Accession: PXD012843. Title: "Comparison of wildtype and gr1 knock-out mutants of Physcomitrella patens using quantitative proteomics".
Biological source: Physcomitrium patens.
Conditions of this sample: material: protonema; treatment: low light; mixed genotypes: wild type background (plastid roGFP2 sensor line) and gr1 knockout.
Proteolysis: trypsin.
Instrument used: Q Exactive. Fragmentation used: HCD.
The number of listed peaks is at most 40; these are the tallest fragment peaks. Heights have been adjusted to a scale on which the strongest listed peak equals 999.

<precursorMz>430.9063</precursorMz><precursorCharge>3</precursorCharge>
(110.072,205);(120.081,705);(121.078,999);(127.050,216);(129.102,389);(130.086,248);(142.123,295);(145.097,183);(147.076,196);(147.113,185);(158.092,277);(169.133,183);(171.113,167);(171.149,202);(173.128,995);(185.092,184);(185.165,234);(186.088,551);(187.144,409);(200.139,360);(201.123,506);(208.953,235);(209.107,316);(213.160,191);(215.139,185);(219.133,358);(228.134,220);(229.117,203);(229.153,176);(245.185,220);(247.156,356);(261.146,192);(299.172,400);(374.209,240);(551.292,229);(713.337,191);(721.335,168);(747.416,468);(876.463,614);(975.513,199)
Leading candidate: LTTVEFERPAK
Estimated confidence: very high, 99%
Not ruled out: -
Modified residues: none
Elemental formula: C58H95N15O18
Calculated monoisotopic mass: 1289.6980 Da
Precursor error: -0.7 ppm
Explained intensity: 35%
Cleavages seen: 5 of 10
Measured neutral mass: 1289.697 Da
Order taken from the database: L1-T2, F6-A10
Ion assignments: 147.113 = y1+, 747.416 = y6+, 374.209 = y6++, 876.463 = y7+, 975.513 = y8+, 215.139 = b2+, 129.102 = y1-H2O+, 130.086 = y1-NH3+, 200.139 = y2-H2O+, 201.123 = y2-NH3+, 187.144 = a2+, 120.081 = imm(F)